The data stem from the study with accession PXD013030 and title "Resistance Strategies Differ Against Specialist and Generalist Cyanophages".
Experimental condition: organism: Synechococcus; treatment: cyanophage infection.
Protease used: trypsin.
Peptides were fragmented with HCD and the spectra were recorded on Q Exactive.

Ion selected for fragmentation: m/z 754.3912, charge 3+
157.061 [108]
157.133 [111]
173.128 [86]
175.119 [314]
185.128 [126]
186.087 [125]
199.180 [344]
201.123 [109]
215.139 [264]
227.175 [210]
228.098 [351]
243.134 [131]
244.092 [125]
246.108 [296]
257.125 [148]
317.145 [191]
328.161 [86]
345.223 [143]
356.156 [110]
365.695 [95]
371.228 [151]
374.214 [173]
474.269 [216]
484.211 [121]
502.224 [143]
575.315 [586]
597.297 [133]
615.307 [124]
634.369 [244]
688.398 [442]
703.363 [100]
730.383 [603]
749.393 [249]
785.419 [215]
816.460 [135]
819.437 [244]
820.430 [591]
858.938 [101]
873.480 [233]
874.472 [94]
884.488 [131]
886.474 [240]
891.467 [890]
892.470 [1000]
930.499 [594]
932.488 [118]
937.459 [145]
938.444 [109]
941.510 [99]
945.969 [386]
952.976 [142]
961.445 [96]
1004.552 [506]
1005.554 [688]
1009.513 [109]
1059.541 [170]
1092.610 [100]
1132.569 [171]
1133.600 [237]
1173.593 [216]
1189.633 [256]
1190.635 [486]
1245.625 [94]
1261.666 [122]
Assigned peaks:
175.119	y1
199.180	a2
227.175	b2
244.092	internal EGG
345.223	y3
371.228	b4
474.269	y4
575.315	y5
688.398	y6
785.419	b8
816.460	y7
873.480	y8
884.488	b9
930.499	y9
937.459	y18-NH3(2+)
941.510	b10
945.969	y18(2+)
1059.541	y10
1173.593	y11
Rank 1: LIGSPPGYVGFNEGGQLTEAVR (prob. 0.99)
Modifications: none
Monoisotopic mass: 2260.1488 Da
Mass error: +1.3 ppm
Bonds covered: 15 of 21
Precursor neutral mass: 2260.152 Da
Residues whose order the peaks leave open: G3-S4, P5-Y8, A20-V21